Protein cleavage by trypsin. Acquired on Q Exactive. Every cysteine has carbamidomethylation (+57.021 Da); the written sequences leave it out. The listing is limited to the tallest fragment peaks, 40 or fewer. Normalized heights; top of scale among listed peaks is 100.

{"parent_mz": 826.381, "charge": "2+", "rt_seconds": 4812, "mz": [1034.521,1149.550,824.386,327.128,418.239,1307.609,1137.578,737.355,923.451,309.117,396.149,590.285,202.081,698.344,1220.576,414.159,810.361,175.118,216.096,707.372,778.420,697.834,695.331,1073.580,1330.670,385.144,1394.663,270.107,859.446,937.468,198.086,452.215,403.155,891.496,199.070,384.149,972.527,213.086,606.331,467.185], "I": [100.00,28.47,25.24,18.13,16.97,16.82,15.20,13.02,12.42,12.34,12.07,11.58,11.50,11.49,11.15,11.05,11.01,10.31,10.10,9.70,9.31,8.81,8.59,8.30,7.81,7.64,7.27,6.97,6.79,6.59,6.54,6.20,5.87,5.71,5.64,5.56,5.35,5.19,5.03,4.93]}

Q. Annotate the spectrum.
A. y1 at 175.118, y4 at 418.239, y6 at 590.285, y7 at 737.355, y8 at 824.386, y9 at 937.468, y10 at 1034.521, y11 at 1149.550, y12 at 1220.576, y13 at 1307.609, b2-H2O at 199.070, b3-H2O at 327.128, b4-H2O at 414.159, b8-H2O at 810.361, SQ-H2O internal at 198.086, DP internal at 213.086, SQ internal at 216.096

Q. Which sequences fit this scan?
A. ESQSADPLSFGDTAAR
ID confidence: high

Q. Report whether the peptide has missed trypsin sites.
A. No.